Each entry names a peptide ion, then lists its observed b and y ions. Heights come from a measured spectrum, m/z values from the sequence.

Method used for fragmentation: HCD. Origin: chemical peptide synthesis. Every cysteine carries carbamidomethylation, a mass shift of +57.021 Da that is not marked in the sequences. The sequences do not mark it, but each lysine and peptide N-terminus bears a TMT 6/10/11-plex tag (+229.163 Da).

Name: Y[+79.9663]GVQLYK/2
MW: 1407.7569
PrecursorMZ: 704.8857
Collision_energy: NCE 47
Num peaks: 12
376.276 100 y1
473.200 76 b1
530.221 92 b2
539.339 57 y2
629.290 65 b3
652.423 24 y3
757.348 78 b4
780.482 10 y4
870.432 10 b5
879.550 2 y5
936.572 4 y6
1033.496 1 b6

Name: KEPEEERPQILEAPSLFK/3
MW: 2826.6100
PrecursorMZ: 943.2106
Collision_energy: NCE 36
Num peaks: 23
376.276 5 y1
523.344 3 y2
587.428 3 b1
678.880 3 b7^2
716.471 4 b2
814.490 2 y12^2
820.513 6 y5
879.012 7 y13^2
891.550 4 y6
942.566 9 b4
943.533 100 y14^2
969.041 4 b12^2
1004.559 2 b13^2
1020.593 2 y7
1056.581 5 y16^2
1071.609 2 b5
1096.602 1 b15^2
1121.102 1 y17^2
1133.677 1 y8
1153.144 1 b16^2
1200.651 1 b6
1226.678 2 b17^2
1471.872 1 y11

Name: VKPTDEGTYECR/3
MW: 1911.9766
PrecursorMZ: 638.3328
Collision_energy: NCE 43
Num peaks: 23
175.119 46 y1
314.131 7 y4^2
329.239 56 b1
335.150 100 y2
343.752 39 b2^2
442.802 9 b4^2
464.192 7 y3
500.316 85 b5^2
564.837 22 b6^2
593.348 42 b7^2
627.255 7 y4
643.871 44 b8^2
686.497 9 b2
725.403 7 b9^2
728.303 7 y5
785.325 40 y6
789.924 12 b10^2
792.880 19 y11^2
869.940 4 b11^2
914.367 60 y7
1029.394 12 y8
1130.442 6 y9
1227.495 46 y10

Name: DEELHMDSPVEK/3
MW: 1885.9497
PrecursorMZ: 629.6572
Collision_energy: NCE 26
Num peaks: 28
345.197 2 b1
351.223 28 y4^2
376.276 16 y1
394.739 7 y5^2
427.216 89 b5^2
474.240 2 b2
492.737 29 b6^2
505.318 26 y2
517.773 4 y7^2
550.250 100 b7^2
586.303 13 y8^2
593.766 96 b8^2
603.282 21 b3
604.387 15 y3
642.292 10 b9^2
642.845 16 y9^2
691.827 14 b10^2
701.440 86 y4
716.366 41 b4
756.348 8 b11^2
771.887 2 y11^2
788.472 41 y5
853.425 15 b5
903.498 43 y6
984.466 1 b6
1034.539 23 y7
1099.493 5 b7
1186.525 9 b8

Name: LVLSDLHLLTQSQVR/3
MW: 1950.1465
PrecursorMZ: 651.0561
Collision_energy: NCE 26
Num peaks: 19
175.119 7 y1
343.254 5 b1
402.246 5 y3
489.278 9 y4
504.308 100 b7^2
541.309 32 y9^2
560.850 77 b8^2
597.851 75 y10^2
617.392 30 b9^2
667.916 11 b10^2
718.384 48 y6
731.945 7 b11^2
757.466 70 b5
831.468 75 y7
839.490 5 b13^2
870.550 39 b6
889.025 7 b14^2
944.552 50 y8
1081.611 2 y9

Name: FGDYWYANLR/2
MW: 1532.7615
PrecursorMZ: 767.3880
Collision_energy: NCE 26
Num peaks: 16
175.119 24 y1
288.203 5 y2
377.239 18 b1
434.260 5 b2
473.283 4 y4
549.287 100 b3
636.346 5 y5
712.350 10 b4
822.426 5 y6
898.430 12 b5
985.489 56 y7
1061.493 7 b6
1132.530 4 b7
1157.537 8 y9
1246.573 5 b8
1359.657 5 b9